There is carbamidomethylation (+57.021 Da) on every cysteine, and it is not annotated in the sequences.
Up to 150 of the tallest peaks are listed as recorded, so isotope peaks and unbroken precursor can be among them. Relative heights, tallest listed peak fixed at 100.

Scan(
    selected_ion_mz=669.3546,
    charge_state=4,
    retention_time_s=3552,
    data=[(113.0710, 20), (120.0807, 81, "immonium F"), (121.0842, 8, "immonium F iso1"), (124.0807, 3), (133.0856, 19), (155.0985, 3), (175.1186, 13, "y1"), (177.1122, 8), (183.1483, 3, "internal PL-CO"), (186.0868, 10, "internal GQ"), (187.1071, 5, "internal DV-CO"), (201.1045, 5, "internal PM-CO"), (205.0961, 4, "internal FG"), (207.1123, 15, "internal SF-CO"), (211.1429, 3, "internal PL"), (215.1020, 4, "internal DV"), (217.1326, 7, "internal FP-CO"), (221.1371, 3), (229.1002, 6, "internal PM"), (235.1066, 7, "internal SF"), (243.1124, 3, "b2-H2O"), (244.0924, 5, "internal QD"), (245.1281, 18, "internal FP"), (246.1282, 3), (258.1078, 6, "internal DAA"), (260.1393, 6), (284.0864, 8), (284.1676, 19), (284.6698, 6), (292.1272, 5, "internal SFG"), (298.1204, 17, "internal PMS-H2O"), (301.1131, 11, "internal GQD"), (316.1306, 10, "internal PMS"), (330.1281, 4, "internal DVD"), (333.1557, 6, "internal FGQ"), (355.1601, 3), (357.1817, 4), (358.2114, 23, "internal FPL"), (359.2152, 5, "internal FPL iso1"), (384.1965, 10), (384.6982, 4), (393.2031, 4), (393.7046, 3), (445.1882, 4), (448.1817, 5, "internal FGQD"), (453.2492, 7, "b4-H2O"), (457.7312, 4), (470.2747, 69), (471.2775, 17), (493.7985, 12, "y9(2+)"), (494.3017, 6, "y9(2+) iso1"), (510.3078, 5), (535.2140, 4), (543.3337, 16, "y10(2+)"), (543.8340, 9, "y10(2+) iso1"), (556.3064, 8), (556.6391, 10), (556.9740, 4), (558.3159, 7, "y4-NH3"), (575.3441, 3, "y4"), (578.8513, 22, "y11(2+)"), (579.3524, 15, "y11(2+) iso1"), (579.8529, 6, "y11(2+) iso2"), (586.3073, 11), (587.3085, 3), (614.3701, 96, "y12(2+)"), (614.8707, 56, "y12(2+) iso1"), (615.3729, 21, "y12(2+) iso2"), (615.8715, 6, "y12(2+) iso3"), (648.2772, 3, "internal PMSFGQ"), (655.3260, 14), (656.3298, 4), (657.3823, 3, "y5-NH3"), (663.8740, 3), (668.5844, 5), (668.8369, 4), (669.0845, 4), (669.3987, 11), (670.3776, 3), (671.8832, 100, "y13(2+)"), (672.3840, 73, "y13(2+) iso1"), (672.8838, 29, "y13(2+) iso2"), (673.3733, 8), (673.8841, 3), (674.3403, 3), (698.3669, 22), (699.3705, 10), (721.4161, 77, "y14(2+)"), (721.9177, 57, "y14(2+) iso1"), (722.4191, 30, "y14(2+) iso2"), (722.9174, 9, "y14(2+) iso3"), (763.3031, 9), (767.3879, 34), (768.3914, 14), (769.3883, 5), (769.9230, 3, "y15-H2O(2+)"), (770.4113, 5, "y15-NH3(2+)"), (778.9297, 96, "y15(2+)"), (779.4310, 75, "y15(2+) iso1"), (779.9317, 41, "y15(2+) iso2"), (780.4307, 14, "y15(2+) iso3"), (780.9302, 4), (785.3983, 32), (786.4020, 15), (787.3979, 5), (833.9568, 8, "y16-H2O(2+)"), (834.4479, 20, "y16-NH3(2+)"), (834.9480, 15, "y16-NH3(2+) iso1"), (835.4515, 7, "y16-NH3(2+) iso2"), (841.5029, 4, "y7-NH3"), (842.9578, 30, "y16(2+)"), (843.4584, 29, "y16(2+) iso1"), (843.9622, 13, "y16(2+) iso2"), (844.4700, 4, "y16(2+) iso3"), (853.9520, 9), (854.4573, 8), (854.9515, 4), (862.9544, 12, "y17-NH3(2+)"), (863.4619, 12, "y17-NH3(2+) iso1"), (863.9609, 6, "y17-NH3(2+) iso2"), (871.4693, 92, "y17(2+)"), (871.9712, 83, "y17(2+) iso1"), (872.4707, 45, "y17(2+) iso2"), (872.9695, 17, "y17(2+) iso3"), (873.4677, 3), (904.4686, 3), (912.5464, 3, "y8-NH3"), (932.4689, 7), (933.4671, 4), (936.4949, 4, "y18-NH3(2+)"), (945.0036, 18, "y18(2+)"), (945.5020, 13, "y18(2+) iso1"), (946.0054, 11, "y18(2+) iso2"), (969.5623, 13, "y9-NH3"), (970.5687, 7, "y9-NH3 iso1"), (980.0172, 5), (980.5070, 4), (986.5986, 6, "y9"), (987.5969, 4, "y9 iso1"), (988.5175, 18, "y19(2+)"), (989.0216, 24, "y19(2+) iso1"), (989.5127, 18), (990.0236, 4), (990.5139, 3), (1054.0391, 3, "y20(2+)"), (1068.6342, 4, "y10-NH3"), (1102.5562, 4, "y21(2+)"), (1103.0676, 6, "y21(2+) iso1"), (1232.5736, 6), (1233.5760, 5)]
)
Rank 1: [Acetyl]-AFPLPMSFGQDVDAAVGAALVMLRR
Confidence in the match: 0.90
Modifications: acetylation on the N-terminus; Molecular formula: C120H192N32O33S2; Calculated mass: 2673.3771 Da; Precursor mass error: +4.6 ppm; Intensity explained: 75%; Source protein: Sedoheptulokinase (SHPK, Q9UHJ6); Organism: Homo sapiens; Order not shown by the fragments: A1-L4, G17-V21, M22-R24

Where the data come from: The sample was prepared from Homo sapiens. The peptides come from proteins digested with trypsin. Precursor fragmentation: HCD.